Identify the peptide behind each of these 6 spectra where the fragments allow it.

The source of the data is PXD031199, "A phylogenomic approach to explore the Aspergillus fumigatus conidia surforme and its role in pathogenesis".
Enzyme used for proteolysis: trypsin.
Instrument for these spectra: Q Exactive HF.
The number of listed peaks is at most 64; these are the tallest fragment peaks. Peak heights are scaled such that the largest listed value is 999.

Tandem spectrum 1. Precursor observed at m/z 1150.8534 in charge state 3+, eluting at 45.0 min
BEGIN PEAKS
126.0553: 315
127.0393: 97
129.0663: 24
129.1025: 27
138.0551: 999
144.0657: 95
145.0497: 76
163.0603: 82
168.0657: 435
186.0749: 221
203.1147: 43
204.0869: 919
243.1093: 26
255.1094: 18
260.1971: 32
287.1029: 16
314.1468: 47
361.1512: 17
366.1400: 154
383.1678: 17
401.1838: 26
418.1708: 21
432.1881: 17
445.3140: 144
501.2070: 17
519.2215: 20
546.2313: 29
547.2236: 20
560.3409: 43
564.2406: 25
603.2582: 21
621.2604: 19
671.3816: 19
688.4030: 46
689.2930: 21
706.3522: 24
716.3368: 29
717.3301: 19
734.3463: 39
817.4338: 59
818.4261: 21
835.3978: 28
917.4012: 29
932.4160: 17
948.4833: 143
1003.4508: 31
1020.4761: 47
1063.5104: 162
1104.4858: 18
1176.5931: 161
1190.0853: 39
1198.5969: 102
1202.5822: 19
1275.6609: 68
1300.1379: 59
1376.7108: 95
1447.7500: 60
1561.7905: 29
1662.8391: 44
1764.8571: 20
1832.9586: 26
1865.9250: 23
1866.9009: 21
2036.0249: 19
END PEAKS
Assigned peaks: 260.1971: y_2 +IK, 445.3140: y_4 +GK, 560.3409: y_5 +D, 688.4030: y_6 +Q, 948.4833: y_8 +ME, 1063.5104: y_9 +D, 1176.5931: y_10 +I, 1275.6609: y_11 +V, 1376.7108: y_12 +T, 1447.7500: y_13 +A, 1561.7905: y_14 +N, 1662.8391: y_15 +T, 1832.9586: y_17 +GL, 129.0663: b_2 +AG, 314.1468: b_4 +GQ, 564.2406: b_6 +SY, 621.2604: b_7 +G, 734.3463: b_8 +L, 835.3978: b_9 +T, 1020.4761: b_11 +NA, 129.1025: y_1-H2O, 383.1678: b_5-H2O, 546.2313: b_6-H2O, 603.2582: b_7-H2O, 716.3368: b_8-H2O, 932.4160: b_10-NH3, 1003.4508: b_11-NH3, 1202.5822: b_13-H2O, 706.3522: a_8, 138.0551: HexNAc fragment, 144.0657: HexNAc fragment, 168.0657: HexNAc-2H2O, 186.0749: HexNAc-H2O, 204.0869: HexNAc, 366.1400: HexHexNAc, 1198.5969: Y0 2+, 1300.1379: Y1 2+, 243.1093: internal-GGQ
Candidate: AGGQSYGLTN[Glycan:HexNAc2Hex4]ATVIDMEQDGKIK 90%

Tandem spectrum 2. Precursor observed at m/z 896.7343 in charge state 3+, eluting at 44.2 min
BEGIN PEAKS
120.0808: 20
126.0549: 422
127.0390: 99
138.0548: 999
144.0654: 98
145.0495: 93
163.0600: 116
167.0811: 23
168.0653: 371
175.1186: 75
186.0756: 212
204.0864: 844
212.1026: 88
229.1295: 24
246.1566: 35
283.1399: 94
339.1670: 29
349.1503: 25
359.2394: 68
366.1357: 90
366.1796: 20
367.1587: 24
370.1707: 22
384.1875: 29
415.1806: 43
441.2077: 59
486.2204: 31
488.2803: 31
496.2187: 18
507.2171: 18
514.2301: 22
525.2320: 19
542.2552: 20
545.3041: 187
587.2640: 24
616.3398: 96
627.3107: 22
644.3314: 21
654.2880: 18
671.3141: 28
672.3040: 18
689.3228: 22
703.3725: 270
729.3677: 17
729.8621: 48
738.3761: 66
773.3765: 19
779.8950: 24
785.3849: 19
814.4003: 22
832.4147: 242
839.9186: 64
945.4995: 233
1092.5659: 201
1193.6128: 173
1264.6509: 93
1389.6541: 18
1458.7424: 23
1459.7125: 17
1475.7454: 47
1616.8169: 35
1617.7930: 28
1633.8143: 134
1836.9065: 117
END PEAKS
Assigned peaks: 175.1186: y_1 +R, 246.1566: y_2 +A, 359.2394: y_3 +I, 488.2803: y_4 +E, 545.3041: y_5 +G, 616.3398: y_6 +A, 703.3725: y_7 +S, 832.4147: y_8 +E, 945.4995: y_9 +L, 1092.5659: y_10 +F, 1193.6128: y_11 +T, 1264.6509: y_12 +A, 1475.7454: y_14 +PN, 738.3761: y_14 2+, 370.1707: b_4, 441.2077: b_5 +A, 542.2552: b_6 +T, 689.3228: b_7 +F, 1459.7125: b_15, 229.1295: y_2-NH3, 814.4003: y_8-H2O, 729.3677: y_14-H2O 2+, 729.8621: y_14-NH3 2+, 773.3765: y_15-NH3 2+, 525.2320: b_6-NH3, 671.3141: b_7-H2O, 672.3040: b_7-NH3, 785.3849: b_8-NH3, 138.0548: HexNAc fragment, 144.0654: HexNAc fragment, 168.0653: HexNAc-2H2O, 186.0756: HexNAc-H2O, 204.0864: HexNAc, 366.1357: HexHexNAc, 1633.8143: Y0, 1836.9065: Y1, 212.1026: internal-PN, 283.1399: internal-PNA, 384.1875: internal-PNAT, 120.0808: immonium F
Candidate: ASPN[Glycan:HexNAc2Hex4]ATFLESAGEIAR 90%

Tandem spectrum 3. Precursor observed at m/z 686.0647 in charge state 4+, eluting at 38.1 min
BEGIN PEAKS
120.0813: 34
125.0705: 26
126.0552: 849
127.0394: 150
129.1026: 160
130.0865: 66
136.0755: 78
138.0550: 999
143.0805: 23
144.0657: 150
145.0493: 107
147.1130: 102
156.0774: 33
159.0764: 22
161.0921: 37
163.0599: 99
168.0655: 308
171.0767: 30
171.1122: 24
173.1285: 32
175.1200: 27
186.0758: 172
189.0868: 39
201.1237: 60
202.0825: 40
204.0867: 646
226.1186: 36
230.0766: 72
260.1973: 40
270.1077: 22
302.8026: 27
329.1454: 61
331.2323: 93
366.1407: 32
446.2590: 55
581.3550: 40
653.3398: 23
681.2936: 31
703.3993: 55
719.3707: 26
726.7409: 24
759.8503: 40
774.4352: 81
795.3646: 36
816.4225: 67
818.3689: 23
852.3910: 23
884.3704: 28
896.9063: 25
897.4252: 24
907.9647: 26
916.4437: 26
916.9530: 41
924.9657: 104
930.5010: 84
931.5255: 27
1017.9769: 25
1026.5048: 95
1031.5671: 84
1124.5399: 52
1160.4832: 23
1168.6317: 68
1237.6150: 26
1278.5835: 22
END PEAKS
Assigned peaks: 147.1130: y_1 +K, 260.1973: y_2 +I, 331.2323: y_3 +A, 446.2590: y_4 +D, 703.3993: y_7 +GSL, 774.4352: y_8 +A, 1031.5671: y_11 +TGV, 1168.6317: y_12 +H, 653.3398: y_13 2+ +H, 230.0766: b_2 +DN, 329.1454: b_3 +V, 681.2936: b_6 +TNH, 759.8503: b_15 2+, 795.3646: b_16 2+ +A, 129.1026: y_1-H2O, 130.0865: y_1-NH3, 202.0825: a_2, 138.0550: HexNAc fragment, 144.0657: HexNAc fragment, 168.0655: HexNAc-2H2O, 186.0758: HexNAc-H2O, 204.0867: HexNAc, 366.1407: HexHexNAc, 924.9657: Y0 2+, 1026.5048: Y1 2+, 159.0764: internal-TG, 171.1122: internal-VA, 173.1285: internal-VT-CO, 201.1237: internal-VT
Candidate: DN[Glycan:HexNAc2Hex3]VTNHHTGVAGSLDAIK 90%

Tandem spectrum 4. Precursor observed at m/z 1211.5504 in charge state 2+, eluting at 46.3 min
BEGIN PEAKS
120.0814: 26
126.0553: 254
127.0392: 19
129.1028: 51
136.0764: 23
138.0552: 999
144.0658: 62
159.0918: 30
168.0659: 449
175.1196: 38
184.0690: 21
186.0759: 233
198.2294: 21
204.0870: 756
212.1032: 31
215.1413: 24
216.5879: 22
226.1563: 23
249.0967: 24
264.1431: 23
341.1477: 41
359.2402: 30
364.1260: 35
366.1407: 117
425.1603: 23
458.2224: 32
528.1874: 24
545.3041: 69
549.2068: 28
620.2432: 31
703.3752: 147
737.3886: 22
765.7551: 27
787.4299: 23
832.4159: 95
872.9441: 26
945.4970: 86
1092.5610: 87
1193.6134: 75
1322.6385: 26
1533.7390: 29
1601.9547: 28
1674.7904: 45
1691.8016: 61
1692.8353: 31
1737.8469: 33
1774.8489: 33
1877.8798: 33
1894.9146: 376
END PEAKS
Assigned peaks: 175.1196: y_1 +R, 359.2402: y_3 +IA, 545.3041: y_5 +GE, 703.3752: y_7 +SA, 832.4159: y_8 +E, 945.4970: y_9 +L, 1092.5610: y_10 +F, 1193.6134: y_11 +T, 1322.6385: y_12 +E, 1533.7390: y_14 +PN, 138.0552: HexNAc fragment, 144.0658: HexNAc fragment, 168.0659: HexNAc-2H2O, 186.0759: HexNAc-H2O, 204.0870: HexNAc, 366.1407: HexHexNAc, 528.1874: Hex2HexNAc, 1691.8016: Y0, 1894.9146: Y1, 212.1032: internal-PN, 341.1477: internal-PNE, 120.0814: immonium F
Candidate: ASPN[Glycan:HexNAc2Hex2]ETFLESAGEIAR 90%

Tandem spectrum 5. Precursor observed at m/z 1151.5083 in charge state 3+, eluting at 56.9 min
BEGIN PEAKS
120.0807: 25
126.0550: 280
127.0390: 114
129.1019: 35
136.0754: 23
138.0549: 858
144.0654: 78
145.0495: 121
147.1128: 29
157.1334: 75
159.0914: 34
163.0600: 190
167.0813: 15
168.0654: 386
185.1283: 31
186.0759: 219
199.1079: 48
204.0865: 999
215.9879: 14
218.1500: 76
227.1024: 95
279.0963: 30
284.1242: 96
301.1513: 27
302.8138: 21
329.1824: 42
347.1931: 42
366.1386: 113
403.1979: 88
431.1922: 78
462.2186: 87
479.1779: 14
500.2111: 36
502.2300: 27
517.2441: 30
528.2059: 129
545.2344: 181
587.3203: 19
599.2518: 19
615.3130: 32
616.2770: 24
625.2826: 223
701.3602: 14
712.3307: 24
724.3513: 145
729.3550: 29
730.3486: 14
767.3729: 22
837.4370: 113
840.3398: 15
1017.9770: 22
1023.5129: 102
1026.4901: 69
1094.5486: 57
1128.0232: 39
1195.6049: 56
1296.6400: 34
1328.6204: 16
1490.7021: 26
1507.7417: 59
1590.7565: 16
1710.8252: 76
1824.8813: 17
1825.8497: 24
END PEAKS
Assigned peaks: none
Candidate: none found

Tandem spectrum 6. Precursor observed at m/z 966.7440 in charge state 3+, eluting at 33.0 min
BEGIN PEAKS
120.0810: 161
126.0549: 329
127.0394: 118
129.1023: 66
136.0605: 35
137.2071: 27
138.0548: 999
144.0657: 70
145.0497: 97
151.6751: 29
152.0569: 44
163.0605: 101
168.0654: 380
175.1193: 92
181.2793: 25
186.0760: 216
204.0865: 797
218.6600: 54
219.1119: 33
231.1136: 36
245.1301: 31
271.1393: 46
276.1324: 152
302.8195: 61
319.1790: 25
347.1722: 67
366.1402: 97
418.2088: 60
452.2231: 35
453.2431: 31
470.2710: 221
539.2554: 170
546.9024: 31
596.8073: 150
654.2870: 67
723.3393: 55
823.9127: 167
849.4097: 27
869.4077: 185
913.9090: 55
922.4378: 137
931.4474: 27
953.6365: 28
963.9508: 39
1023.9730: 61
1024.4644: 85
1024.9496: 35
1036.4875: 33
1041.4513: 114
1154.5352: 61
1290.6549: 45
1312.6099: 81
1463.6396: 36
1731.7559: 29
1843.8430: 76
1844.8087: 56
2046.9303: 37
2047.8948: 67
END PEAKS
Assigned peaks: 175.1193: y_1 +R, 452.2231: y_3 +NY, 539.2554: y_4 +S, 654.2870: y_5 +D, 869.4077: y_7 +SK, 1041.4513: y_9 +GD, 1154.5352: y_10 +L, 1312.6099: y_12 +GT, 276.1324: b_3 +GAF, 347.1722: b_4 +A, 418.2088: b_5 +A, 849.4097: y_16-H2O 2+, 138.0548: HexNAc fragment, 144.0657: HexNAc fragment, 168.0654: HexNAc-2H2O, 186.0760: HexNAc-H2O, 204.0865: HexNAc, 366.1402: HexHexNAc, 922.4378: Y0 2+, 1023.9730: Y1 2+, 1843.8430: Y0, 2046.9303: Y1, 219.1119: internal-AF, 120.0810: immonium F
Candidate: GAFAAN[Glycan:HexNAc2Hex4]GTLGDSKDSNYR 90%